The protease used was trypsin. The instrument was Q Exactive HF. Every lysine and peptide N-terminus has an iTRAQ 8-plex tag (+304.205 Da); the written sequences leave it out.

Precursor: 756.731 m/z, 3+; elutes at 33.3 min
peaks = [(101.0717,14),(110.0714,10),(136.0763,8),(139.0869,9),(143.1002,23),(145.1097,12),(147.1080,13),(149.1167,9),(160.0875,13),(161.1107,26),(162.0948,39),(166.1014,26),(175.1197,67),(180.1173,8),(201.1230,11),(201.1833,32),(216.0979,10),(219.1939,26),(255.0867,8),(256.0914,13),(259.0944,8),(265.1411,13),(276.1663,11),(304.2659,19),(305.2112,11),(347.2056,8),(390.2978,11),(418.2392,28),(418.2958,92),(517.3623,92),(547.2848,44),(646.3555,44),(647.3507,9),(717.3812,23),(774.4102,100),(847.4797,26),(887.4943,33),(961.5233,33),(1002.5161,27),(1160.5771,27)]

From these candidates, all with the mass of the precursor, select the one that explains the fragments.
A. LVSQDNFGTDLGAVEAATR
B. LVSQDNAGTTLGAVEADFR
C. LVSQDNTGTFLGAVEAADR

LVSQDNFGTDLGAVEAATR, candidate A. b and y ions that find a matching peak: 15 for A, 5 for B and 5 for C.

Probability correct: 0.99
Fragment ions: y8 774.41; b1 418.30; b2 517.36; y1 175.12; y6 646.36; y5 547.28; b6 961.52; y9 887.49; y4 418.24; y10 1002.52; y12 1160.58; b5 847.48; y7 717.38; immonium Q 101.07; y5-H2O^2 265.14; a1 390.30; intact tag 305.21; y2 276.17; int. SQ 216.10; y3 347.21